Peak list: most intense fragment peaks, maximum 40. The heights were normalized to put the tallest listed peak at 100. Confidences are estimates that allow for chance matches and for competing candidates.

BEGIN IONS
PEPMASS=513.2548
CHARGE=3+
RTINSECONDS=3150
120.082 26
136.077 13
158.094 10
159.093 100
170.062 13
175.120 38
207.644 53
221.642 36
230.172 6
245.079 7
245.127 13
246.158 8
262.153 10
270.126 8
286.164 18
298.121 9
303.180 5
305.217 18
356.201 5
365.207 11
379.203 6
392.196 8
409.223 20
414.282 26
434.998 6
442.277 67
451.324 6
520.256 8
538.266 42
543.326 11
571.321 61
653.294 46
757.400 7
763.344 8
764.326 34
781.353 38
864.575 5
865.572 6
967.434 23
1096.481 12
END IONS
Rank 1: (tmtpro)-HEWQDEFSR
Reliability: 99%
Other possibilities: nothing close
Mods: a TMTpro tag on the N-terminus
Molecular formula: C62[13C]7H97N17[15N]2O21
Calculated mass: 1536.7282 Da
Protein: F-box only protein 4 (Fbxo4, Q8CHQ0)
Location: 299-307
Observed mass: 1536.743 Da
Fragment assignments: 175.120 y1 +R; 262.153 y2 +S; 409.223 y3 +F; 538.266 y4 +E; 653.294 y5 +D; 781.353 y6 +Q; 967.434 y7 +W; 1096.481 y8 +E; 442.277 b1 +(tmtpro)-H; 221.642 b1(2+); 571.321 b2 +E; 286.164 b2(2+); 757.400 b3 +W; 379.203 b3(2+); 158.094 y1-17; 245.127 y2-17; 392.196 y3-17; 520.256 y4-18; 763.344 y6-18; 764.326 y6-17; 414.282 a1; 543.326 a2; 245.079 internal DE; 120.082 Imm-F; 159.093 Imm-W; 305.217 cleaved tag

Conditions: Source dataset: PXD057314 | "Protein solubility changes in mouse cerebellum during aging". The sample material stems from Mus musculus. The enzyme used for digestion was trypsin. Data were collected with HCD fragmentation on Orbitrap Exploris 480.